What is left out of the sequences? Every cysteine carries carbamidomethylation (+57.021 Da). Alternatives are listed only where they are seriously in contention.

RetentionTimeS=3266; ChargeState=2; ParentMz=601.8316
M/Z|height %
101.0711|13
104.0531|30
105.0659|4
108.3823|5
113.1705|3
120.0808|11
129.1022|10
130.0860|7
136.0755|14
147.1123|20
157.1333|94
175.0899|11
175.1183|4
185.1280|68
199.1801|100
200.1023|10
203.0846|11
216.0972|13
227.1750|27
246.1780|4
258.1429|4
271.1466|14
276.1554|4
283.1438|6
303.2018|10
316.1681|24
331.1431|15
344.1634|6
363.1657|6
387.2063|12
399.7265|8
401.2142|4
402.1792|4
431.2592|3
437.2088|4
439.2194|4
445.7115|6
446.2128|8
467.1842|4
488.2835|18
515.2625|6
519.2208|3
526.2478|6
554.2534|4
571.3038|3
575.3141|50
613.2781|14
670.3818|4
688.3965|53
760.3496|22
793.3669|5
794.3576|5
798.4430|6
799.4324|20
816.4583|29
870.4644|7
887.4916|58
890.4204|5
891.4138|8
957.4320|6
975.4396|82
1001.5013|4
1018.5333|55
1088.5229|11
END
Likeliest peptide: AIMAQLSGQGVK, 0.99
Calculated mass: 1201.6489 Da; Share of listed intensity explained: 61%; Backbone bonds with an ion: 10 of 11; Neutral mass: 1201.649 Da; Order not shown by the fragments: A1-I2
Peaks accounted for: a2 at 157.1333, b2 at 185.1280, y9 at 887.4916, y10 at 1018.5333, y7 at 688.3965, y6 at 575.3141, imm M at 104.0531, y8 at 816.4583, b3 at 316.1681, y8-NH3 at 799.4324, y1 at 147.1123, y5 at 488.2835, internal MAQ at 331.1431, imm Q at 101.0711, b4 at 387.2063, internal MA at 203.0846, internal MA-CO at 175.0899, y3 at 303.2018, y1-H2O at 129.1022, internal AQ at 200.1023, y8-H2O(2+) at 399.7265, y1-NH3 at 130.0860, y9-NH3 at 870.4644, b5 at 515.2625, y8-H2O at 798.4430, internal LSG at 258.1429, y2 at 246.1780, y10-NH3 at 1001.5013, y7-H2O at 670.3818, y4 at 431.2592
Probably mixed in: IISQFSSYEK (2+, m/z 601.31): b2 at 227.1750, y2 at 276.1554, y3 at 439.2194, y4 at 526.2478, y5 at 613.2781, y6 at 760.3496, y8 at 975.4396, y9 at 1088.5229

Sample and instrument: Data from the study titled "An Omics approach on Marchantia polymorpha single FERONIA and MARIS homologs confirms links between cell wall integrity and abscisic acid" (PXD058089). Sample species: Marchantia polymorpha. Experimental condition: run type: fraction series; material: thallus with rhizoids; pooled conditions: Tak-1, Tak-2, Mpfer-1, Mpmri-1; extract: strong cation exchange fractionation; fraction: SCX fraction 7. Digestion of the proteins employed trypsin. Fragmentation by HCD; spectra measured on Q Exactive Plus.